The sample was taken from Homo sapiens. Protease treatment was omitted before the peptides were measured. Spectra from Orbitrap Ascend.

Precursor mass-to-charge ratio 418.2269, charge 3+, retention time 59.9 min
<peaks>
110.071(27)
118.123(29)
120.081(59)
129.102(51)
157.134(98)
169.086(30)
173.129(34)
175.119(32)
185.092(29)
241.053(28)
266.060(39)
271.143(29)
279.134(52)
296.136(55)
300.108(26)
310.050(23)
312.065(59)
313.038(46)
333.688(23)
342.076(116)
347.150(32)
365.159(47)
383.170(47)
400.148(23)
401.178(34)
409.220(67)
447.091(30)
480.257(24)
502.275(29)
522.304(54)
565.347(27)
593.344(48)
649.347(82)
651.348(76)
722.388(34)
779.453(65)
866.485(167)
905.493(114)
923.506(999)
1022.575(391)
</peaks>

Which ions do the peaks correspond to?
923.506 (y8) | 1022.575 (y9) | 866.485 (y7) | 905.493 (y8-H2O) | 649.347 (y5-NH3) | 779.453 (y6) | 120.081 (Imm-F) | 175.119 (y1) | 502.275 (y4-NH3) | 333.688 (y5++)

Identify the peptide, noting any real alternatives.
ETVGSIFSRTR
Probability: 99%